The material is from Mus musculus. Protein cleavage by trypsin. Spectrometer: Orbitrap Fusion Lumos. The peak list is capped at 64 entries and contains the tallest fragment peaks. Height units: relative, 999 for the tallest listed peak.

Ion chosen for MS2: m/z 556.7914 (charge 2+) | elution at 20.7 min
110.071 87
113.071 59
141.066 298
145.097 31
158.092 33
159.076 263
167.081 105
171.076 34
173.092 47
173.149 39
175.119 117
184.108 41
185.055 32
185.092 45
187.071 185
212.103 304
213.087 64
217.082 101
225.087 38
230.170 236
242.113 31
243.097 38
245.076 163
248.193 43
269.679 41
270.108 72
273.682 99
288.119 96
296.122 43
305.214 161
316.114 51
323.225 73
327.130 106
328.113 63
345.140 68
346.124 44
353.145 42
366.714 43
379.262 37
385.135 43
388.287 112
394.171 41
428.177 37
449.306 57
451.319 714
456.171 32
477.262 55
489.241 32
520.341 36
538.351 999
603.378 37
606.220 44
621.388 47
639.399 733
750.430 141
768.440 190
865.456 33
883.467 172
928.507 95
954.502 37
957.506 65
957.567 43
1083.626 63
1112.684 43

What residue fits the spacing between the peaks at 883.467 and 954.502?
A residue mass of 71.037, that of alanine (A), matches the observed gap of 71.035.

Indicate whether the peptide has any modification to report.
Yes. Present: a TMTpro tag on K8.

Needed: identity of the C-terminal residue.
Lysine, symbol K.

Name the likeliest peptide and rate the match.
GTADETSK(tmtpro) (very high, 99%)

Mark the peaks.
141.07 b2-H2O | 145.10 TA-CO internal | 159.08 b2 | 173.09 TA internal | 187.07 AD internal | 212.10 b3-H2O | 217.08 DE-CO internal | 245.08 DE internal | 270.11 TAD-H2O internal | 288.12 TAD internal | 305.21 intact tag | 316.11 ADE internal | 327.13 b4-H2O | 328.11 DET-H2O internal | 345.14 b4 | 346.12 DET internal | 451.32 y1 | 456.17 b5-H2O | 520.34 y2-H2O | 538.35 y2 | 621.39 y3-H2O | 639.40 y3 | 750.43 y4-H2O | 768.44 y4 | 865.46 y5-H2O | 883.47 y5 | 954.50 y6